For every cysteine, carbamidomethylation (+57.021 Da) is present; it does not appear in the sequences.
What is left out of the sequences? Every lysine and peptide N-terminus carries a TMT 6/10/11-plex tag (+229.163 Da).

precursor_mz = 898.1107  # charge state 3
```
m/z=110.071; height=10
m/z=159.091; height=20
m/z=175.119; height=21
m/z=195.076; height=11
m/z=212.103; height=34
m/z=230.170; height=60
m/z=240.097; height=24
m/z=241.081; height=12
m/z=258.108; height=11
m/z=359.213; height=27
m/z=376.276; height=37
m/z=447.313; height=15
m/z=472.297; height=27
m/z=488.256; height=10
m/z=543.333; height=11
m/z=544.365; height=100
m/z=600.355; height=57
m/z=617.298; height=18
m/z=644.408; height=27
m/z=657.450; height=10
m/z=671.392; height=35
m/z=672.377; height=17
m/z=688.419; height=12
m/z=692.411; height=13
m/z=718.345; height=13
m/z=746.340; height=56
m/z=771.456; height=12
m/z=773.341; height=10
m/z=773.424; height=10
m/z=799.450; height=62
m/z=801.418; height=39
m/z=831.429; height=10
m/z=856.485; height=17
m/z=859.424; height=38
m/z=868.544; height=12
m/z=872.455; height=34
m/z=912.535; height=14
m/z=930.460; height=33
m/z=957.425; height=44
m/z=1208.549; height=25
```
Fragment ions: 376.276: y1, 447.313: y2, 544.365: y3, 657.450: y4, 868.544: y6, 359.213: b1, 488.256: b2, 617.298: b3, 746.340: b4, 859.424: b5, 930.460: b6, 1208.549: b8, 718.345: a4, 831.429: a5, 159.091: immonium W, 230.170: cleaved tag
Best hit: EEEELAYDWSDNNPNIPAK
Match probability: 0.99
Modifications: only the fixed ones | Formula: C113[13C]8H180N26[15N]2O41 | Error: +1.2 ppm | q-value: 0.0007 | Neutral mass: 2691.310 Da
Probable co-eluting peptide: ELQAQLQEQQVQVEM[Oxidation]DM[Oxidation]SKPDLTAALR, charge 4, m/z 898.22; its peaks: 175.119: y1, 472.297: b2, 600.355: b3, 644.408: y6, 671.392: b4, 799.450: b5, 856.485: y8, 912.535: b6

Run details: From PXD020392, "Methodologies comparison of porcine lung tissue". Species sampled: Sus scrofa domesticus. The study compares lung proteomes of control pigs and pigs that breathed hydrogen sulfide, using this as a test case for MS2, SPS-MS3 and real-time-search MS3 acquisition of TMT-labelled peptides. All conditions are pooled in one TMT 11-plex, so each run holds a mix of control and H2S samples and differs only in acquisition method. Sample details: material: lung tissue; tmt mix: control and hydrogen sulfide inhalation lung samples; fraction: fraction 4. Proteins were subjected to digestion with trypsin. Instrument: Orbitrap Fusion Lumos; fragmentation: HCD.